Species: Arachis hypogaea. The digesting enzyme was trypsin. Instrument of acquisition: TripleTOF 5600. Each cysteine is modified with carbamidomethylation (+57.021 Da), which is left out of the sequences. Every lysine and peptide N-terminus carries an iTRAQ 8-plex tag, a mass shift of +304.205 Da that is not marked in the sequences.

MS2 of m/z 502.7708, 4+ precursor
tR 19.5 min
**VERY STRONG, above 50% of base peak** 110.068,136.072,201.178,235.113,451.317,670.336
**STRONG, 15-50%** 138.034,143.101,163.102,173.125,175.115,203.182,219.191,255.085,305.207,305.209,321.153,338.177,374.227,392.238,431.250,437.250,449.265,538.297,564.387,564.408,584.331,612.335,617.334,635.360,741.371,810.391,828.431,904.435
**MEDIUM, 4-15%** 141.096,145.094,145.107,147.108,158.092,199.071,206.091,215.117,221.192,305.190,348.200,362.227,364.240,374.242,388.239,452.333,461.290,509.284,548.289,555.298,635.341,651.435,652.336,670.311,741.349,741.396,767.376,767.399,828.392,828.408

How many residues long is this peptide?
Length: 14 residues.

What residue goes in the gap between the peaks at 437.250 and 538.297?
The separation is 101.047, consistent with threonine (T) at residue mass 101.048.

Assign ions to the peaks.
338.177	y_2
437.250	y_3
538.297	y_4
635.360	y_5
392.238	b_1
555.298	b_2
670.336	b_3
767.399	b_4
904.435	b_5
158.092	y_1-NH3
321.153	y_2-NH3
617.334	y_5-H2O
612.335	y_10-H2O++
652.336	b_3-H2O
348.200	internal PHL
305.209	tag ion

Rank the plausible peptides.
1. SYDPHLIQDPTVYR [99%]

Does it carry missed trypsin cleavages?
No.